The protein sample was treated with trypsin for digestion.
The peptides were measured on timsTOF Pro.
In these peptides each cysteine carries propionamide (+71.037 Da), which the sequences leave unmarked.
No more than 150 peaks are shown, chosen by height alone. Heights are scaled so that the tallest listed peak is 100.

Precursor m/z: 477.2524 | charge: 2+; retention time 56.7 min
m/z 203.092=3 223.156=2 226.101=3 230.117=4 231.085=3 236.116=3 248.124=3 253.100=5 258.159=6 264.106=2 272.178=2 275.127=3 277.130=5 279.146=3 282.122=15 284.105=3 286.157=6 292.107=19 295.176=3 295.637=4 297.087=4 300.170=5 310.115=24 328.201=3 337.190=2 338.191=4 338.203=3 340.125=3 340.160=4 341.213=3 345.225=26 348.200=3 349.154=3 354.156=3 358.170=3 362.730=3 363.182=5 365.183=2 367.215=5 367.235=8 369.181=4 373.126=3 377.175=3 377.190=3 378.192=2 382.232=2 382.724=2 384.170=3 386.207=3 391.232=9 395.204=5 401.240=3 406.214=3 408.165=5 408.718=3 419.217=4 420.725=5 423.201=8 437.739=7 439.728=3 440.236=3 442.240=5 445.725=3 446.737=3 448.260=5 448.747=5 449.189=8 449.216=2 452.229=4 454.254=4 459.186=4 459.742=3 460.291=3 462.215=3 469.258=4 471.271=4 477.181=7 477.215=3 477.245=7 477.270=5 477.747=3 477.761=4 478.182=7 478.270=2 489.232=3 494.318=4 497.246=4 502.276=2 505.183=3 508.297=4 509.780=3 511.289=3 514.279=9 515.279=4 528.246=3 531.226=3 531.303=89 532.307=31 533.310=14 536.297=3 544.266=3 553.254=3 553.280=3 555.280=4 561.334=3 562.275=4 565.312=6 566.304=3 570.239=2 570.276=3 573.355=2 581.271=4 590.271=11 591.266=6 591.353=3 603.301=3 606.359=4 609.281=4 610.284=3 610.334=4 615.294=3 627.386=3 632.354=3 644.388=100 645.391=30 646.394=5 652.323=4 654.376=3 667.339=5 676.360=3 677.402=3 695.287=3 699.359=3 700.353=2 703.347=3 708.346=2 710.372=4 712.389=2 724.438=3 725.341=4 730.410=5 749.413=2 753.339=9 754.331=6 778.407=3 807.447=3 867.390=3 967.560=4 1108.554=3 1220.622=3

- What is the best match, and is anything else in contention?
  GDHLWVAR
Confidence in the match: 0.98

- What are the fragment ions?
  644.388 -> y(5), 531.303 -> y(4), 532.307 -> y(4) M+1, 645.391 -> y(5) M+1, 345.225 -> y(3), 310.115 -> b(3), 292.107 -> b(3)-H2O, 282.122 -> a(3), 533.310 -> y(4) M+2, 514.279 -> y(4)-NH3, 391.232 -> y(6)++, 423.201 -> b(4), 591.266 -> b(5)-H2O, 286.157 -> int. WV, 258.159 -> int. WV-CO, 646.394 -> y(5) M+2, 448.747 -> y(7)++, 300.170 -> int. LW, 395.204 -> a(4), 609.281 -> b(5), 515.279 -> y(4)-NH3 M+1, 536.297 -> int. HLWV, 440.236 -> y(7)-NH3++, 610.284 -> b(5) M+1, 328.201 -> y(3)-NH3, 439.728 -> y(7)-H2O++, 272.178 -> int. LW-CO, 708.346 -> b(6)

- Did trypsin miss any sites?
  No missed sites.

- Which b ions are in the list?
  b3, b4, b5 and b6.

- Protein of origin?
  Glutamine synthetase (GLUL, P15104), residues 215 to 222.

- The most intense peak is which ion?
  m/z 644.388: y(5), the last 5 residues (LWVAR), charge 1+.